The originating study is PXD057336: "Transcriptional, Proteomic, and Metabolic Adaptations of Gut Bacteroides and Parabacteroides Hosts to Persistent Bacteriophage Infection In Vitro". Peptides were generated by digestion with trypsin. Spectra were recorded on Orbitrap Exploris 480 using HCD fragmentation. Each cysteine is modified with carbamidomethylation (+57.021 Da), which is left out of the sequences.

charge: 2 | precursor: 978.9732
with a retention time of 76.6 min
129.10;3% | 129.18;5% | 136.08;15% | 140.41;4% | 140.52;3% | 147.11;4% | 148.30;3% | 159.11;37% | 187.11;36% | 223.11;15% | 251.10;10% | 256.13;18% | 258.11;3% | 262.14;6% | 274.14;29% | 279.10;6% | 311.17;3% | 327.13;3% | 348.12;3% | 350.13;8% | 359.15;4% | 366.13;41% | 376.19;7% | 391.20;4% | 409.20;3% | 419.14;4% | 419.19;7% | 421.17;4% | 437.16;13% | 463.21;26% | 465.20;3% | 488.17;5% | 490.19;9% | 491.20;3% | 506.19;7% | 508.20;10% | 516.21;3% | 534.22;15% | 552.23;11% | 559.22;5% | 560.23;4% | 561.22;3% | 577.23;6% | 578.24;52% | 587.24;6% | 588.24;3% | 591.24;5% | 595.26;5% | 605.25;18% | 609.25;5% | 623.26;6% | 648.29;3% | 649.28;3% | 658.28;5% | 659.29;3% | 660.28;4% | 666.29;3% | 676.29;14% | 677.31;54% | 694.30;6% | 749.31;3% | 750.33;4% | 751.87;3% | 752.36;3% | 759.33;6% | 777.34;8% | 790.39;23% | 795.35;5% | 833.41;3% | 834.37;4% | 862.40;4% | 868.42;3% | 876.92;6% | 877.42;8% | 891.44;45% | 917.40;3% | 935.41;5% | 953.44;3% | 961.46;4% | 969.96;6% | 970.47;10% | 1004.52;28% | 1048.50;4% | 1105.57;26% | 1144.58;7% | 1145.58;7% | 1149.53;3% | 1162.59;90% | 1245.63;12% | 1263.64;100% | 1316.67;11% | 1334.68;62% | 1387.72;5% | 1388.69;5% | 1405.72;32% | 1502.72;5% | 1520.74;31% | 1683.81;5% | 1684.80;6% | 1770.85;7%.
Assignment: SVSYDAATGTLTIVDSNDK
Reliability: secure
Other candidates: nothing close
Mods: none
Calculated mass: 1955.9324 Da
Precursor mass error: -0.3 ppm
Share of listed intensity explained: 86%
Bond coverage: 17 of 18
Measured neutral mass: 1955.932 Da
Fragment ions: 147.11 y1, 262.14 y2, 376.19 y3, 463.21 y4, 578.24 y5, 677.31 y6, 790.39 y7, 891.44 y8, 1004.52 y9, 1105.57 y10, 1162.59 y11, 1263.64 y12, 1334.68 y13, 1405.72 y14, 1520.74 y15, 1683.81 y16, 187.11 b2, 274.14 b3, 552.23 b5, 623.26 b6, 694.30 b7, 795.35 b8, 129.10 y1-18, 359.15 y3-17, 560.23 y5-18, 561.22 y5-17, 660.28 y6-17, 1144.58 y11-18, 1245.63 y12-18, 1316.67 y13-18, 1387.72 y14-18, 1388.69 y14-17, 1502.72 y15-18, 751.87 y15-18^2, 752.36 y15-17^2, 876.92 y17-18^2, 877.42 y17-17^2, 256.13 b3-18, 419.19 b4-18, 534.22 b5-18, 605.25 b6-18, 676.29 b7-18, 777.34 b8-18, 834.37 b9-18, 935.41 b10-18, 1149.53 b12-18, 159.11 a2, 969.96 prec-18^2, 223.11 SY-28 internal, 251.10 SY internal, 258.11 DAA internal, 279.10 YD internal, 348.12 SYD-18 internal, 350.13 YDA internal, 366.13 SYD internal, 421.17 YDAA internal, 437.16 SYDA internal, 465.20 VSYD internal, 136.08 immonium Y, 970.47 prec-18^2 13C, 1145.58 y11-18 13C